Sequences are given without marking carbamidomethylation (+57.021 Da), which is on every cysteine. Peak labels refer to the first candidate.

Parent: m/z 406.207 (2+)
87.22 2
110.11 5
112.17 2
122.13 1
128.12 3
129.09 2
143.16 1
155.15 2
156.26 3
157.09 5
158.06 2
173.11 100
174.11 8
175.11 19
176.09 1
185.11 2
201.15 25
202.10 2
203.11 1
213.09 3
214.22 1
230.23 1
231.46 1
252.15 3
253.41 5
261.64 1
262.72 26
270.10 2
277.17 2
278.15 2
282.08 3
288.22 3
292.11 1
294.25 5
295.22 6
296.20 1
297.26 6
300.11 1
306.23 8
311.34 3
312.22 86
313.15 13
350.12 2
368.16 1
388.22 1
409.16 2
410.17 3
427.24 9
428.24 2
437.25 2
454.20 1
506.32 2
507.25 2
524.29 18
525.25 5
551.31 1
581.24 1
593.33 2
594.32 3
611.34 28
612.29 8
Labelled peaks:
175.11 → y1 +R
312.22 → y2 +H
427.24 → y3 +D
524.29 → y4 +P
262.72 → y4++
611.34 → y5 +S
306.23 → y5++
201.15 → b2 +SL
288.22 → b3 +S
157.09 → y1-H2O
294.25 → y2-H2O
295.22 → y2-NH3
410.17 → y3-NH3
593.33 → y5-H2O
594.32 → y5-NH3
173.11 → a2
110.11 → imm. H
428.24 → y3 iso1
525.25 → y4 iso1
612.29 → y5 iso1
Candidates, best first:
* SLSPDHR [0.99]
Modifications: none; Theoretical neutral mass: 810.3984 Da; Protein: Acetyl-CoA carboxylase, putative (Tb08.10K10.720, Q57YR7); Position in protein: 1999-2005; Order taken from the database: S1-L2

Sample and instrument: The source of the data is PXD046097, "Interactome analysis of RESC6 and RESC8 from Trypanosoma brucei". The sample was sourced from Trypanosoma brucei. Conditions of this sample: strain: procyclic form 29-13; material: mitochondrial extract; extract: streptavidin pulldown of biotinylated proteins; genotype: RESC6-TurboID, RESC14 RNAi. The proteins underwent trypsin digestion. Acquisition: HCD on Orbitrap Fusion Lumos. Fragment masses are of low resolution, good to about 0.5 m/z.